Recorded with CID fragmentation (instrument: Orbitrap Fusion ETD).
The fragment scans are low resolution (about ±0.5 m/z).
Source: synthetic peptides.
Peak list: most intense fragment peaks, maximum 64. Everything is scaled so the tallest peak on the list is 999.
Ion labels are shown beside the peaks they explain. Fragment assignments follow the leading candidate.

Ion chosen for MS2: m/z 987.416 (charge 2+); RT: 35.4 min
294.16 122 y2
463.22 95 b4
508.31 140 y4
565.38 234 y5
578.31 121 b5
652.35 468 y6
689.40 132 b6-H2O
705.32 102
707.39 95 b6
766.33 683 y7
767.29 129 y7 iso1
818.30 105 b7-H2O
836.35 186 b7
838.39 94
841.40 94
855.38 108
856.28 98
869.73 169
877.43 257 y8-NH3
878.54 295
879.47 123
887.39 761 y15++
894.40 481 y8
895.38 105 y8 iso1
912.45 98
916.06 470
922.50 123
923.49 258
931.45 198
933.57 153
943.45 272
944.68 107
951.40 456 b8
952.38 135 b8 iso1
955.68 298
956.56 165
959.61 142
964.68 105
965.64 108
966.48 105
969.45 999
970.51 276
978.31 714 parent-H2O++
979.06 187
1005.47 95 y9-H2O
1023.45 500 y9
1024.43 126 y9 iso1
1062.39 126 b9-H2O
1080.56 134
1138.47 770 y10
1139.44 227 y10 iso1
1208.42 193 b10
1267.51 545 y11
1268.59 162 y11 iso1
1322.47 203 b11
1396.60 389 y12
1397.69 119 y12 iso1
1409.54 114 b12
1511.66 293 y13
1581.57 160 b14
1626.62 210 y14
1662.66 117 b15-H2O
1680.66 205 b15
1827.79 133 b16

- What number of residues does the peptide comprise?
  17 residues.

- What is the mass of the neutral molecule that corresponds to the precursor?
  1972.817 Da, i.e. (m/z − 1.00728) × 2.

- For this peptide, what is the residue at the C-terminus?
  Residue: lysine (K).

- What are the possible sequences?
  1. ISFDDEEDEQNSGDVFK (0.99)

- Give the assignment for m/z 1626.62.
  m/z 1626.62 is assigned as y14, that is, the last 14 residues (DDEEDEQNSGDVFK), charge 1+.

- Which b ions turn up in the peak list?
  b4, b5, b6, b7, b8, b10, b11, b12, b14, b15 and b16.

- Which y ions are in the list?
  y2, y4, y5, y6, y7, y8, y9, y10, y11, y12, y13, y14 and y15.